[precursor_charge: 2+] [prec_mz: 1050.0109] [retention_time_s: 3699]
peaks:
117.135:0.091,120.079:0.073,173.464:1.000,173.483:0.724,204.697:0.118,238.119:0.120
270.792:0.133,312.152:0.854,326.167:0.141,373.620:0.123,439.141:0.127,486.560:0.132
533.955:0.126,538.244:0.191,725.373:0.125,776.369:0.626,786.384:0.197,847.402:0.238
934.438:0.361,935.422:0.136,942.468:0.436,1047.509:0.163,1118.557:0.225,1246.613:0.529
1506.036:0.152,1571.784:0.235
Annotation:
776.37 → y8
847.40 → y9
934.44 → y10
1118.56 → y12
1246.61 → y14
1571.78 → y17
786.38 → y17 2+
312.15 → int(PVD)
326.17 → int(EPV)
538.24 → int(PVDPE)
Proposed peptide: SEPVDPEVGAALSAPESSASAK
Probability: 90%
PTMs: none
Calculated mass: 2098.0066 Da
Precursor error: +0.3 ppm
Intensity explained: 49%
Source protein: Methyl-CpG-binding protein 2 (H4Q32_007810, A0ABQ8MH50)
Neutral mass: 2098.007 Da

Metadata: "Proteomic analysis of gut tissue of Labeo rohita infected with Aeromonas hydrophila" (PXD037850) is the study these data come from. This one is from Labeo rohita. Recorded for this sample: material: intestine tissue; treatment: vehicle (PBS injection); time: 48 hours post infection. Digest: trypsin. The instrument was Orbitrap Fusion, and the fragmentation method was HCD.